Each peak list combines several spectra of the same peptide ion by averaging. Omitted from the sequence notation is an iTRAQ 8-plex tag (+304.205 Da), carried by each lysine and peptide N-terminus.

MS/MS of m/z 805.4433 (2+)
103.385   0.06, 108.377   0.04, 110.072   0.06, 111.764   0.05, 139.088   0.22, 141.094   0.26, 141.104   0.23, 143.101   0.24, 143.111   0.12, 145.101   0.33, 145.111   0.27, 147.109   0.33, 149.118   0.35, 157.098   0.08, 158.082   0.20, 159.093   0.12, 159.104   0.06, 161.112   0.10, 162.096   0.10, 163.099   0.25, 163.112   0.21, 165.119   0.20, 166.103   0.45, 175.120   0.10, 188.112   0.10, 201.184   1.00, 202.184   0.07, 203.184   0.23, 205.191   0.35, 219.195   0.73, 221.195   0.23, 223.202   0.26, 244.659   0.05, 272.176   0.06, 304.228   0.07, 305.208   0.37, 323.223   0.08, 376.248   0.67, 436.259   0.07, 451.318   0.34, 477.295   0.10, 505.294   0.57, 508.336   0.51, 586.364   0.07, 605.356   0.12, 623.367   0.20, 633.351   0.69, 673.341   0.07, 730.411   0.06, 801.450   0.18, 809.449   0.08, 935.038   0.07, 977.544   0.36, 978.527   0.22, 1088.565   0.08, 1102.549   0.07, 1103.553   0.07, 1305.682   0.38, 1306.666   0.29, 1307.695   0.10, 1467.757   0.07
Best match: AEQPAWDGK, 0.99
Mods: only the fixed ones
Chemical formula: C58[13C]14H112N18[15N]2O21
Calculated mass: 1608.8721 Da
Bond coverage: 8 of 8
Source protein: Transcriptional repressor PaaX (paaX, P76086)
Position in protein: 101-109
Species: Escherichia coli
Residues whose order the peaks leave open: none
Identified fragments: 451.318 is y1, 508.336 is y2, 623.367 is y3, 809.449 is y4, 977.544 is y6, 376.248 is b1, 505.294 is b2, 633.351 is b3, 730.411 is b4, 801.450 is b5, 1102.549 is b7, 1088.565 is y7-NH3, 477.295 is a2, 605.356 is a3, 159.093 is immonium W, 305.208 is whole tag, 1103.553 is b7 isotope

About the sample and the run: The material is from Escherichia coli. Acquired with HCD fragmentation.